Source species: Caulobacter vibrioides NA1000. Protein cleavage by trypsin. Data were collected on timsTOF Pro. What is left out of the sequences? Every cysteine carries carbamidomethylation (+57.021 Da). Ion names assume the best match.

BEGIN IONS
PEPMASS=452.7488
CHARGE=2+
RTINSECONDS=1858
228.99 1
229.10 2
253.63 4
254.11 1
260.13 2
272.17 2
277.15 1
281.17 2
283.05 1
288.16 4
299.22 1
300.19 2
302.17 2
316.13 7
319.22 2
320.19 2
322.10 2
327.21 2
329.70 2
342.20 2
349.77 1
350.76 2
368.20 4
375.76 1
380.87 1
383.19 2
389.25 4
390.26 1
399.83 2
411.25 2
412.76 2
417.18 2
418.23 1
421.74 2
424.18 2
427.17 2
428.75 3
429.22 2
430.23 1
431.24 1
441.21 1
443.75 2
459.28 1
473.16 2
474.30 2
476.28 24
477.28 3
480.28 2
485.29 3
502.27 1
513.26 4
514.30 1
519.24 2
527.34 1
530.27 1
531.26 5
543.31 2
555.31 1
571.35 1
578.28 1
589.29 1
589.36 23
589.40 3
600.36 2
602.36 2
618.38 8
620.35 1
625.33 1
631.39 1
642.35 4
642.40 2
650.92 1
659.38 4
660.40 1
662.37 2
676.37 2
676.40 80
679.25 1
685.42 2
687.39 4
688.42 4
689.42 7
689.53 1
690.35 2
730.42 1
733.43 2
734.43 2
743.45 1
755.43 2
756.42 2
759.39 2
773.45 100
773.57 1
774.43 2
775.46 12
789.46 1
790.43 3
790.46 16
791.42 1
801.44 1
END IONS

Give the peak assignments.
| m/z | ion |
|---|---|
| 389.25 | y(3) +ITR |
| 476.28 | y(4) +S |
| 589.36 | y(5) +L |
| 676.40 | y(6) +S |
| 773.45 | y(7) +P |
| 229.10 | b(2) +MP |
| 316.13 | b(3) +S |
| 429.22 | b(4) +L |
| 571.35 | y(5)-H2O |
| 659.38 | y(6)-NH3 |
| 329.70 | y(6)-H2O++ |
| 755.43 | y(7)-H2O |
| 756.42 | y(7)-NH3 |
| 443.75 | parent-H2O++ |
| 302.17 | int(SIT) |

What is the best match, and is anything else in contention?
MPSLSITR
Est. probability: 99%
Other possibilities: none in contention